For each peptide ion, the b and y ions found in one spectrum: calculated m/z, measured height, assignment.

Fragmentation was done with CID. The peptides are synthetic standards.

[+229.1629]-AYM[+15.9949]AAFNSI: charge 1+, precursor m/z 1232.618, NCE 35
464.271  18 [b2],
480.245  1 [y4],
611.306  20 [b3],
622.320  3 [y6],
682.343  22 [b4],
753.380  55 [b5],
769.355  3 [y7],
900.449  65 [b6],
932.418  10 [y8],
1014.492  93 [b7],
1101.524  100 [b8]

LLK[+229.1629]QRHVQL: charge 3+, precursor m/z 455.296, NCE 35
227.175  2 [b2],
248.648  8 [y4++],
260.160  6 [y2],
292.720  2 [b3++],
326.698  2 [y5++],
359.229  2 [y3],
390.727  6 [y6++],
434.800  21 [b5++],
496.288  4 [y4],
503.330  46 [b6++],
552.864  100 [b7++],
569.356  15 [y7++],
616.893  40 [b8++],
625.898  10 [y8++],
780.448  2 [y6]

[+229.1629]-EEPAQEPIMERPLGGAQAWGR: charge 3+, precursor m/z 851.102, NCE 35
359.213  10 [b1],
418.220  1 [y3],
488.255  19 [b2],
489.257  5 [y4],
506.770  2 [y10++],
585.308  18 [b3],
617.315  1 [y5],
649.342  2 [y12++],
656.345  7 [b4],
688.353  1 [y6],
714.862  2 [y13++],
745.374  3 [y7],
770.387  16 [b11++],
771.404  4 [y14++],
784.404  12 [b5],
802.395  8 [y8],
818.914  9 [b12++],
819.930  91 [y15++],
875.456  4 [b13++],
884.452  4 [y16++],
903.966  3 [b14++],
913.446  33 [b6],
915.480  5 [y9],
932.477  2 [b15++],
948.481  3 [y17++],
967.996  4 [b16++],
983.999  4 [y18++],
1010.499  2 [b7],
1012.532  36 [y10],
1032.526  100 [y19++],
1067.544  15 [b18++],
1097.047  17 [y20++],
1123.583  5 [b8],
1160.583  4 [b19++],
1168.633  2 [y11],
1189.094  9 [b20++],
1254.624  2 [b9],
1383.666  5 [b10]

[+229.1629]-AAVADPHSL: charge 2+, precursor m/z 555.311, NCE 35
356.193  2 [y3],
453.246  100 [y4],
471.313  2 [b3],
489.764  8 [b8++],
542.350  1 [b4],
657.377  54 [b5],
754.430  3 [b6]

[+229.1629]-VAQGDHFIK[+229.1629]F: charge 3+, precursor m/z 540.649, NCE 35
329.239  2 [b1],
400.276  4 [b2],
419.224  96 [b6++],
460.781  18 [y5++],
492.759  100 [b7++],
518.295  2 [y6++],
523.344  71 [y2],
528.334  9 [b3],
549.301  16 [b8++],
585.356  4 [b4],
636.428  87 [y3],
646.353  4 [y9++],
700.383  60 [b5],
783.497  47 [y4],
837.442  11 [b6]

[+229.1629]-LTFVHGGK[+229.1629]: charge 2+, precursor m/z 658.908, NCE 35
314.192  5 [y4++],
343.254  21 [b1],
376.276  13 [y1],
414.252  1 [b5++],
433.297  21 [y2],
444.302  21 [b2],
471.274  1 [b7++],
487.785  7 [y7++],
490.319  73 [y3],
591.370  53 [b3],
627.378  100 [y4],
690.439  66 [b4],
726.446  33 [y5],
827.498  32 [b5],
873.514  26 [y6],
884.519  8 [b6],
941.541  5 [b7],
974.562  38 [y7]

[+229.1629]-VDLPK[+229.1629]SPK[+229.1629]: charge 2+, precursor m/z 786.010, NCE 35
329.239  11 [b1],
376.276  11 [y1],
444.266  100 [b2],
459.313  3 [y4++],
473.328  33 [y2],
506.334  3 [b5++],
507.839  28 [y5++],
549.850  5 [b6++],
557.350  31 [b3],
560.361  15 [y3],
564.381  98 [y6++],
598.376  3 [b7++],
621.895  17 [y7++],
654.402  2 [b4],
917.618  6 [y4],
1011.660  12 [b5],
1014.671  68 [y5],
1098.692  13 [b6],
1127.755  59 [y6],
1195.745  2 [b7],
1242.782  17 [y7]

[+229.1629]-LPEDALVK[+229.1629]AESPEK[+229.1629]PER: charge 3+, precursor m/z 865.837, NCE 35
343.254  29 [b1],
379.740  7 [y4++],
401.214  8 [y3],
492.787  4 [y6++],
536.303  16 [y7++],
569.350  5 [b3],
600.825  1 [y8++],
636.343  1 [y9++],
662.916  14 [b8++],
684.377  42 [b4],
698.434  10 [b9++],
755.414  4 [b5],
758.472  20 [y4],
762.956  29 [b10++],
806.472  11 [b11++],
814.972  19 [y10++],
854.998  7 [b12++],
868.498  2 [b6],
887.515  1 [y5],
919.519  19 [b13++],
921.048  5 [y12++],
956.567  84 [y13++],
967.566  5 [b7],
984.568  14 [y6],
1014.081  8 [y14++],
1071.600  21 [y7],
1078.602  3 [y15++],
1098.148  16 [b14++],
1127.128  100 [y16++],
1200.642  7 [y8],
1211.196  40 [b16++],
1271.679  9 [y9],
1324.824  1 [b8],
1524.904  5 [b10],
1611.936  2 [b11],
1628.937  2 [y10],
1838.031  2 [b13]

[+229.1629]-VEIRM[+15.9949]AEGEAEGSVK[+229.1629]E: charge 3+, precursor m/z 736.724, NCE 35
458.281  100 [b2],
505.318  100 [y2],
666.345  100 [b10++],
748.440  100 [y5],
875.946  50 [y14++],
948.520  50 [y7],
1134.584  50 [y9]

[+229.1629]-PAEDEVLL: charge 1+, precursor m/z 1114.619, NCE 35
398.260  3 [b2],
527.303  10 [b3],
642.330  47 [b4],
771.372  58 [b5],
788.404  2 [y7],
870.441  92 [b6],
983.525  100 [b7]

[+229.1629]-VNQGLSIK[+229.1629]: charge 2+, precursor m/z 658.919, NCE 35
329.239  45 [b1],
376.276  54 [y1],
443.282  23 [b2],
489.360  22 [y2],
494.803  3 [y7++],
571.340  30 [b3],
576.392  41 [y3],
628.362  20 [b4],
689.476  13 [y4],
741.446  28 [b5],
746.497  43 [y5],
828.478  26 [b6],
874.556  15 [y6],
941.562  23 [b7],
988.599  100 [y7]

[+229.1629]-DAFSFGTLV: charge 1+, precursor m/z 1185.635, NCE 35
345.197  7 [b1],
416.234  9 [b2],
563.303  29 [b3],
650.335  30 [b4],
770.408  1 [y7],
797.403  35 [b5],
841.445  1 [y8],
854.425  34 [b6],
955.472  89 [b7],
1068.556  100 [b8]

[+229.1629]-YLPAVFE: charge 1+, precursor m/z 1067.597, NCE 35
393.234  30 [b1],
506.318  86 [b2],
562.287  12 [y5],
603.370  4 [b3],
674.407  46 [b4],
675.371  13 [y6],
773.476  100 [b5],
920.544  58 [b6]

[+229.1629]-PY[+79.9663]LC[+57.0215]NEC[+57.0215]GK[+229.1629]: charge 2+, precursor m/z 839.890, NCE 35
376.276  41 [y1],
433.297  42 [y2],
570.253  29 [b2],
593.328  100 [y3],
683.337  40 [b3],
722.370  39 [y4],
843.367  1 [b4],
957.410  54 [b5],
996.444  84 [y6],
1086.453  78 [b6],
1109.528  38 [y7],
1246.484  24 [b7],
1303.505  31 [b8],
1352.558  25 [y8]